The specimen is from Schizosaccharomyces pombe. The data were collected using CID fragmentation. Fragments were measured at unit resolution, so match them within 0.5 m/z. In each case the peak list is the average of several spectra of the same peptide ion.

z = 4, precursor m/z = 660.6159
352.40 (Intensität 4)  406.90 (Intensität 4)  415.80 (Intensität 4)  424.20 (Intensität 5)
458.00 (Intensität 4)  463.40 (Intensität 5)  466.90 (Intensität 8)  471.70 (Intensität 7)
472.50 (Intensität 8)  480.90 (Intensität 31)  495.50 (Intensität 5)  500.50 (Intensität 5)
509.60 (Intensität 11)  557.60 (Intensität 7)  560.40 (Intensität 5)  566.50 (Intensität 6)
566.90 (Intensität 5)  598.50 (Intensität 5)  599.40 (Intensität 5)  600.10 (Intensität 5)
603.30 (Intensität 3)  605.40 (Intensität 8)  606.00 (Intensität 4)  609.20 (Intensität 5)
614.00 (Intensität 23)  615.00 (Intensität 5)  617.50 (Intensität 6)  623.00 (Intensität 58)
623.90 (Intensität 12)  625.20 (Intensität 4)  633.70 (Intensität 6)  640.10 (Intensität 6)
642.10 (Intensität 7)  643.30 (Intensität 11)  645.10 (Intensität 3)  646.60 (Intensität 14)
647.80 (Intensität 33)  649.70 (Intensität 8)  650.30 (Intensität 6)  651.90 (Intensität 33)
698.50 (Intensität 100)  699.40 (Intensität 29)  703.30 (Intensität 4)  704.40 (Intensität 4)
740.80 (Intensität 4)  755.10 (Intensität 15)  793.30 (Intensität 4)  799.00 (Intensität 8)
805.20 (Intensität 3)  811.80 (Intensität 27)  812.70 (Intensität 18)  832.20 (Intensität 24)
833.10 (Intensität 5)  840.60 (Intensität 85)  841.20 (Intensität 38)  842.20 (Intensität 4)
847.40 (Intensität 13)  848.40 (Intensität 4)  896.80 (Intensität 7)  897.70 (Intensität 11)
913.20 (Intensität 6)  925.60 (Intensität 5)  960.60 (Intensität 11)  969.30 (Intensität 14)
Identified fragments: y14^2 at 698.50; y15^2 at 755.10; y16^2 at 811.80; y17^2 at 840.60; y19^2 at 925.60; y20^2 at 969.30; y20^3 at 646.60; b6 at 703.30; b8 at 847.40; b9^2 at 480.90; b10^2 at 509.60; b12^2 at 623.00; b8 isotope at 848.40
Likeliest peptide: NLHPLQSGIGNIANAIIGGLAHSPFK
Assignment confidence: 0.99
Modified residues: none
Chemical formula: C119H191N35O33
Calculated monoisotopic mass: 2638.4344 Da
Cleavages seen: 7 of 25
Protein: Acetyl-CoA hydrolase (ach1, Q9UUJ9)
Position in protein: 269-294
Organism: Schizosaccharomyces pombe
Residues the ladder does not order: N1-Q6, A13-K26